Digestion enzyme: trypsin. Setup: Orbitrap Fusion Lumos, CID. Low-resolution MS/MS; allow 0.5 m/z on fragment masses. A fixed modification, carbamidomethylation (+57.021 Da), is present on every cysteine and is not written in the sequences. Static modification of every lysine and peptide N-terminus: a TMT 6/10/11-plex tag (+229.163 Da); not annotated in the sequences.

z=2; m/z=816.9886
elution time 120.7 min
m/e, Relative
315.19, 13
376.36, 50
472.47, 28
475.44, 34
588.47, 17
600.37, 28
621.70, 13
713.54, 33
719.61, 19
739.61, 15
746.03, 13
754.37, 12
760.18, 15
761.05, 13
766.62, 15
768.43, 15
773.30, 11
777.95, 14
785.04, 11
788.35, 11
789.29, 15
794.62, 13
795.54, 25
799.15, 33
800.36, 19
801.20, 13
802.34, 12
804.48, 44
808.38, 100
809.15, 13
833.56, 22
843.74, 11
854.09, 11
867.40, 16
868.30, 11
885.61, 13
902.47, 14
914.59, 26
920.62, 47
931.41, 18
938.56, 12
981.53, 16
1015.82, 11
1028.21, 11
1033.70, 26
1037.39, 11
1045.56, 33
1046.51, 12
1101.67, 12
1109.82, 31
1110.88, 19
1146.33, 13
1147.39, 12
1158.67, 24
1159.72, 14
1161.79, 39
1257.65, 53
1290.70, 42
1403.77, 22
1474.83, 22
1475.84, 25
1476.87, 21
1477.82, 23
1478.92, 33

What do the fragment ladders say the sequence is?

With m/z 816.9886 and charge 2+, the precursor has a neutral mass of 1631.963 Da.

y ladder, read from the C-terminal end, beginning with water plus a proton (19.018):
y1 376.36: +357.34 = K(+229.16)
y2 475.44: +99.08 = V
y3 588.47: +113.03 = L/I
y4 719.61: +131.14 = M
y5 833.56: +113.95 = N
y6 920.62: +87.06 = S
y7 1033.70: +113.08 = L/I
y8 1161.79: +128.09 = Q
y9 1290.70: +128.91 = E
Remaining mass between the last y ion and MH+: 342.27 = L/I with the terminal +229.16

b series from the N-terminal end, starting value H+ (1.007):
b2 472.47: +471.46 = perhaps E + L/I, or N + Q, after taking off the terminal +229.16 (order unknown)
b3 600.37: +127.90 = Q
b4 713.54: +113.17 = L/I
b6 914.59: +201.05 = perhaps N + S (order unknown)
b7 1045.56: +130.97 = M
b8 1158.67: +113.11 = L/I
b9 1257.65: +98.98 = V
Spacing between the final b ion and MH+ minus water: 357.31 = K(+229.16)

IEQLSNMIVK, calculated mass 1631.969 Da, is the peptide that was matched. The mass differences alone cannot distinguish L from I.

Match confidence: 99%
Matched peaks: 376.36: y1+; 472.47: b2+; 475.44: y2+; 588.47: y3+; 600.37: b3+; 713.54: b4+; 719.61: y4+; 808.38: precursor-H2O++; 833.56: y5+; 914.59: b6+; 920.62: y6+; 1033.70: y7+; 1045.56: b7+; 1046.51: b7+ 13C; 1158.67: b8+; 1159.72: b8+ 13C; 1161.79: y8+; 1257.65: b9+; 1290.70: y9+